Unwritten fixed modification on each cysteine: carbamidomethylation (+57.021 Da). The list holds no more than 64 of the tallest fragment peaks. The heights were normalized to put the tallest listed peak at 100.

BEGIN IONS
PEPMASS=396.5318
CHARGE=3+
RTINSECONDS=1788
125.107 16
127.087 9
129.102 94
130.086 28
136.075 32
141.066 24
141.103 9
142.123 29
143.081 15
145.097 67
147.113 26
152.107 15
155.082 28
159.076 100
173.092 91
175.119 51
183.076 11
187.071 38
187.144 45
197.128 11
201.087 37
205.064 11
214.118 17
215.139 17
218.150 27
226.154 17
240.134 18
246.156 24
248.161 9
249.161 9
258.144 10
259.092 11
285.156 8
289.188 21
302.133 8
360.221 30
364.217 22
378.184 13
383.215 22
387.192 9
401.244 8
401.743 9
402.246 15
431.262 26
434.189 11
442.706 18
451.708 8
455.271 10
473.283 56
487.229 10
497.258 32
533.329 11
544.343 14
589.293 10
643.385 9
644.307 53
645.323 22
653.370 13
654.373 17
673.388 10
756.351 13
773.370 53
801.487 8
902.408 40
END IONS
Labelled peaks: [(175.119, "y1 +R"), (246.156, "y2 +A"), (383.215, "y3 +H"), (497.258, "y4 +N"), (773.370, "y6 +EF"), (387.192, "y6++"), (902.408, "y7 +E"), (451.708, "y7++"), (487.229, "y8++ +A"), (215.139, "b2 +LT"), (756.351, "y6-NH3"), (378.184, "y6-H2O++"), (442.706, "y7-H2O++"), (197.128, "b2-H2O"), (187.144, "a2"), (302.133, "int(TAE)")]
Putative peptide: LTAEEFNHAR [99%]
Theoretical neutral mass: 1186.5731 Da; Mass error: +0.4 ppm; Intensity explained: 24%; Cleavages seen: 7 of 9; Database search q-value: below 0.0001; Protein: Nitrite reductase (nirS, Q1LII2); Position in protein: 37-46; Observed mass: 1186.574 Da; Residues the ladder does not order: L1-T2, E5-F6
Probably co-isolated: DAAEKEIAAAAK [z=3] - y1 147.113, b2 187.071, y2 218.150, y3 289.188, y4 360.221, y5 431.262, y6 544.343, y7 673.388, y8 801.487

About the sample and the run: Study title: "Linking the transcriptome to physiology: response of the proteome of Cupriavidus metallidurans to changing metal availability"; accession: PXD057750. Derived from Cupriavidus metallidurans CH34. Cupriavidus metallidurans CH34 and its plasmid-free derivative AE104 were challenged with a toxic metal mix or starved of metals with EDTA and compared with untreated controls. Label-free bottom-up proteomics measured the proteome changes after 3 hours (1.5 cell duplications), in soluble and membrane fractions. The sample: medium: Tris-buffered mineral salt medium with sodium gluconate. Proteins were cut into peptides with trypsin. Fragmentation was carried out by HCD, with Orbitrap Exploris 480 as the instrument.